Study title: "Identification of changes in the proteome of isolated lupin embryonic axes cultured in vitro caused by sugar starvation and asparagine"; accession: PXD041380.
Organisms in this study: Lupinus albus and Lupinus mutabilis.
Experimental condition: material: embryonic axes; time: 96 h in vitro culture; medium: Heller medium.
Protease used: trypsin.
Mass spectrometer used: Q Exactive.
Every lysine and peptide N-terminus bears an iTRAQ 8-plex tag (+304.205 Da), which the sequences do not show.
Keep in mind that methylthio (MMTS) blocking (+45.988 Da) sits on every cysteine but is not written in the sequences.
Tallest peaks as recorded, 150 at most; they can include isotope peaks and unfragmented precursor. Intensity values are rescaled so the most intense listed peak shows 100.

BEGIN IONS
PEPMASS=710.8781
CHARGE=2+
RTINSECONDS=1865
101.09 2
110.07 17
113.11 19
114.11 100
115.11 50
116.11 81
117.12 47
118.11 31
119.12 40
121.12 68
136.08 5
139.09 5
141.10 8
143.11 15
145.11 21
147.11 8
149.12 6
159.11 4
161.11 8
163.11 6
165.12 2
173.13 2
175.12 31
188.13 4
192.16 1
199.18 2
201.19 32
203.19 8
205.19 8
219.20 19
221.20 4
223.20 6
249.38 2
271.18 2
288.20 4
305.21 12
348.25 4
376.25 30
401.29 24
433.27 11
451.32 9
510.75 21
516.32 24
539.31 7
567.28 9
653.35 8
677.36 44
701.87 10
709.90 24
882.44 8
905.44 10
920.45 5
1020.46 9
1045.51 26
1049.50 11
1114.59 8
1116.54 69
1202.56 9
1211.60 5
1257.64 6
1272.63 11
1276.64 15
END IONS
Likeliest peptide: AYNHDDLIR (confident, 99%)
Modifications: only the fixed ones
Elemental formula: C55[13C]7H97N18[15N]O19
Theoretical neutral mass: 1419.7413 Da
Explained intensity: 64%
Backbone bonds with an ion: 7 of 8
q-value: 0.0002
Observed mass: 1419.742 Da
Stretches of unproven order: H4-D5
Ions assigned:
mz,ion
110.07,imm H
113.11,tag reporter
114.11,tag reporter
115.11,tag reporter
116.11,tag reporter
117.12,tag reporter
118.11,tag reporter
119.12,tag reporter
136.08,imm Y
175.12,y(1)
271.18,y(2)-NH3
288.20,y(2)
305.21,whole tag
348.25,a(1)
376.25,b(1)
401.29,y(3)
510.75,b(6)^2+
516.32,y(4)
539.31,b(2)
567.28,b(7)^2+
653.35,b(3)
701.87,p-H2O^2+
882.44,y(7)
905.44,b(5)
1020.46,b(6)
1045.51,y(8)
1116.54,b(7)-NH3